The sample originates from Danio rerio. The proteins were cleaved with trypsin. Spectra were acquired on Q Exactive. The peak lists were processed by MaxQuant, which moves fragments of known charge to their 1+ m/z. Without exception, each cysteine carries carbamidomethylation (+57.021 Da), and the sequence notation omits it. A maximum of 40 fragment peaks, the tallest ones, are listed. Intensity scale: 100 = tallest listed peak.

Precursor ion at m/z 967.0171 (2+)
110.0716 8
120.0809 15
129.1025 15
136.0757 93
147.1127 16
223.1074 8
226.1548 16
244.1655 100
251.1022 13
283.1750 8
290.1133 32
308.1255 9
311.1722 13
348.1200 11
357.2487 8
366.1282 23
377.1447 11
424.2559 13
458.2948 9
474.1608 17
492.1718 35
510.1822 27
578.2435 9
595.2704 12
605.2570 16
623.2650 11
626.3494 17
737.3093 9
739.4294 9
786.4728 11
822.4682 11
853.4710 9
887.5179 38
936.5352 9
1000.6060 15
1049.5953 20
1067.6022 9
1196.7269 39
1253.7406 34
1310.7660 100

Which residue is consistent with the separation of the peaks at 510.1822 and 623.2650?
Here the gap is 113.0828, a match for leucine or isoleucine (L/I) with its residue mass of 113.0841.

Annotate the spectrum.
y1 (147.11); y2 (244.17); y3 (357.25); y4 (458.29); y7 (786.47); y8 (887.52); y9 (1000.61); y11 (1196.73); y12 (1253.74); y13 (1310.77); b3 (308.13); b5 (510.18); b6 (623.27); b8 (737.31); y1-H2O (129.10); y2-H2O (226.15); b3-H2O (290.11); b4-H2O (377.14); b5-H2O (492.17); b6-H2O (605.26); a6 (595.27); internal SY-CO (223.11); internal SY (251.10); internal GGPV (311.17); internal YSD-H2O (348.12); internal YSD (366.13); Imm-Y (136.08)

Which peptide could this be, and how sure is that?
GSYSDIGGPVITTQVTIPK
Confidence in the match: 99%
Not ruled out: none

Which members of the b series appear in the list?
b3, b5, b6 and b8.

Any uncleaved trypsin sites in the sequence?
Count: 0.

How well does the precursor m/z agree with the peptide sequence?
The calculated m/z equals 967.0175; accordingly, the error equals -0.4 ppm.